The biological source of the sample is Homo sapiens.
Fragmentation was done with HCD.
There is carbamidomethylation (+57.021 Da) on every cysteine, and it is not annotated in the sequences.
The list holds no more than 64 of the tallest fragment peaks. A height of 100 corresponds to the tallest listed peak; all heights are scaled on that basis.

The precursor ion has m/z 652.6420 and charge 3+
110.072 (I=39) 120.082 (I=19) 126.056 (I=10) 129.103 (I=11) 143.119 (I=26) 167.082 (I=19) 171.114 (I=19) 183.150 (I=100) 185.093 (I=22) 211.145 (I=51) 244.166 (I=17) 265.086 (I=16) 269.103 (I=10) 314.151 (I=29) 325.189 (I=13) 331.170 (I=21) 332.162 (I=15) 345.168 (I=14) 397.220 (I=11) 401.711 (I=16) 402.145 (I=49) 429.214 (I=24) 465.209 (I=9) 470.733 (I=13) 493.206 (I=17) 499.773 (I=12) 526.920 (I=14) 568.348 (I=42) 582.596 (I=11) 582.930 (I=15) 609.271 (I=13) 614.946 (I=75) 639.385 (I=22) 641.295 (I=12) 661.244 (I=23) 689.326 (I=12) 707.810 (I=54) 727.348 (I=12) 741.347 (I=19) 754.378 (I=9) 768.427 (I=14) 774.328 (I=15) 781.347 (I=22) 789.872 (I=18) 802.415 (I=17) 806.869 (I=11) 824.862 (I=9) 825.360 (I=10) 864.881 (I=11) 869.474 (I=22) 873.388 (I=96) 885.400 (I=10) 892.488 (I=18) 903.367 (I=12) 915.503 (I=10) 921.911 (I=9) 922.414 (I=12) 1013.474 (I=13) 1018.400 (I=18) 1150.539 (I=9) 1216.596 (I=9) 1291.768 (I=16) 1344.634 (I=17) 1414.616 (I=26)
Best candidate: LPPSFPGNKDELMQHMD (0.99)
Modifications: none
Formula: C85H130N22O27S2
Mass error: +6.4 ppm
Matched intensity: 61%
Protein match: Epidermal growth factor receptor kinase substrate 8-like protein 2 (EPS8L2, Q9H6S3)
Location: 575-591
Taxon: Homo sapiens
Order not fixed by the main ion series: P6-K9, M13-Q14, M16-D17
Annotated peaks: 110.072 = immonium H, 120.082 = immonium F, 167.082 = int. PS-H2O, 183.150 = a2+, 185.093 = int. PS, 211.145 = b2+, 265.086 = y2+, 314.151 = int. PSF-H2O, 332.162 = int. PSF, 397.220 = int. PGNK, 402.145 = y3+, 429.214 = int. PPSF, 582.596 = y15+++, 582.930 = y15+++ isotope, 614.946 = y16+++, 641.295 = int. PGNKDE, 661.244 = y5+, 707.810 = y12++, 774.328 = y6+, 781.347 = y13++, 824.862 = y14++, 825.360 = y14++ isotope, 864.881 = y15-NH3++, 873.388 = y15++, 903.367 = y7+, 921.911 = y16++, 922.414 = y16++ isotope, 1018.400 = y8+, 1414.616 = y12+